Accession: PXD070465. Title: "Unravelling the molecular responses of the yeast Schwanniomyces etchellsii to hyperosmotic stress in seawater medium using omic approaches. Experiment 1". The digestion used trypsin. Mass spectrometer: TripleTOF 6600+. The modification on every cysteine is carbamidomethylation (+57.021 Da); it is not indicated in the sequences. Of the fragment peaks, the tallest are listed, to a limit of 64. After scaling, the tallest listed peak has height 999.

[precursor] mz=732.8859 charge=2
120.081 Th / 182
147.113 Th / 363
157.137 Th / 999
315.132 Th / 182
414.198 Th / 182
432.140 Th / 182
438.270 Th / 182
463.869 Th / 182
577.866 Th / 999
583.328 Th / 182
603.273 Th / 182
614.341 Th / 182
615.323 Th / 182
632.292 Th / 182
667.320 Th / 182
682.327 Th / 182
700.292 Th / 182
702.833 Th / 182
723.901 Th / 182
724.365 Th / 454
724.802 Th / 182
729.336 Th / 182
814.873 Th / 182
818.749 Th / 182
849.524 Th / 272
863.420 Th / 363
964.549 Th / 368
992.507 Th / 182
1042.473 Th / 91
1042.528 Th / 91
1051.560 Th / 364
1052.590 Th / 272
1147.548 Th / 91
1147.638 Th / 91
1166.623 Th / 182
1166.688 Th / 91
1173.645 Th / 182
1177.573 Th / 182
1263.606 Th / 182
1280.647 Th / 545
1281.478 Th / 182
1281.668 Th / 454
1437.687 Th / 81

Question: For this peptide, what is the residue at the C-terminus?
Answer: That is lysine (K).

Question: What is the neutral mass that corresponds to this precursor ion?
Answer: 1463.757 Da; that is (m/z − 1.00728) times 2.

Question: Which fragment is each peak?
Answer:
147.113	y1 +K
438.270	y3 +YK
849.524	y7
964.549	y8 +D
1051.560	y9 +S
1280.647	y11 +DN
414.198	b4
729.336	b7 +SDL
1263.606	y11-NH3
157.137	a2
724.365	precursor-NH3 2+

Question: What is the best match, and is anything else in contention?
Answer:
- AIDNSDLANLYKK	near certain

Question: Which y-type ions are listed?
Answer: y1, y3, y7, y8, y9 and y11.

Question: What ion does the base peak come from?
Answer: m/z 157.137, ion a2, the first 2 residues (AI), charge 1+, minus CO.